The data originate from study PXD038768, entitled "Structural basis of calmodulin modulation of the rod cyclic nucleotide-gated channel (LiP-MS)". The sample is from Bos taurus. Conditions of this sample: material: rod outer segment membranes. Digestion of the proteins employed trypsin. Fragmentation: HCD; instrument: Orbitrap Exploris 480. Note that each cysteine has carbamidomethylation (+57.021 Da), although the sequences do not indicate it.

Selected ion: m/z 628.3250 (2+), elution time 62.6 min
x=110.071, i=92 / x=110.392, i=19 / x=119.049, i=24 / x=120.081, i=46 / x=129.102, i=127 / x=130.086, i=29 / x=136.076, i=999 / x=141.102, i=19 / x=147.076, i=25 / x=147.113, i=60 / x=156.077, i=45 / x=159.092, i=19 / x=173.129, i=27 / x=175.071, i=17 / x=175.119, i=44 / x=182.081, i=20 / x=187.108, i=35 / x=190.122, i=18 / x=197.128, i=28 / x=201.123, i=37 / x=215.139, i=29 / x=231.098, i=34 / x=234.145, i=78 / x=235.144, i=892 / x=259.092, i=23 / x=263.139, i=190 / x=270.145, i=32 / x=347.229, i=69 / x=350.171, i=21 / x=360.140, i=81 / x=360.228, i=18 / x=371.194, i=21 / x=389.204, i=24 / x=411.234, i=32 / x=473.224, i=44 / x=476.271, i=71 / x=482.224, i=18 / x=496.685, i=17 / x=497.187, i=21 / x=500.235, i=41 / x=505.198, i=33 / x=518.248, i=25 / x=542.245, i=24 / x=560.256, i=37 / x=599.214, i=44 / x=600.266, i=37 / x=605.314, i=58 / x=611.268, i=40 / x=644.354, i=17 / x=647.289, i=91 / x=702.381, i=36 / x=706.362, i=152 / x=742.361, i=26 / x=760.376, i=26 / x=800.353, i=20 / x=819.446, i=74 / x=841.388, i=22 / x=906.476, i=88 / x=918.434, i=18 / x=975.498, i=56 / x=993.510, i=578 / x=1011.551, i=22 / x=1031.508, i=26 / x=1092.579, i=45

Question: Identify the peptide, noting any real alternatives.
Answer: YVSSLTEEISK
Conf.: very strong, 99%

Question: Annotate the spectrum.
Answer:
y1-H2O	129.102
y1-NH3	130.086
Y immonium	136.076
int(SS-CO)	147.076
y1	147.113
int(SL-CO)	173.129
int(SS)	175.071
int(VS)	187.108
int(LT-H2O)	197.128
int(SL)	201.123
int(LT)	215.139
int(TE)	231.098
y2	234.145
a2	235.144
int(EE)	259.092
b2	263.139
y3	347.229
b3	350.171
int(TEE)	360.140
int(SSLT)	389.204
int(LTEE)	473.224
y4	476.271
y5	605.314
y6	706.362
y7	819.446
y8	906.476
y9-H2O	975.498
y9	993.510
y10	1092.579

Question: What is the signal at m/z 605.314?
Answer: The identity of the m/z 605.314 peak is y5: the last 5 residues (EEISK), charge 1+.

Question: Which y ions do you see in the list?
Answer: y1, y2, y3, y4, y5, y6, y7, y8, y9 and y10.

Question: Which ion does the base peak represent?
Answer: The peak at m/z 136.076 belongs to Y immonium, i.e. the immonium ion of tyrosine.

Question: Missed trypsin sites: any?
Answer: Zero.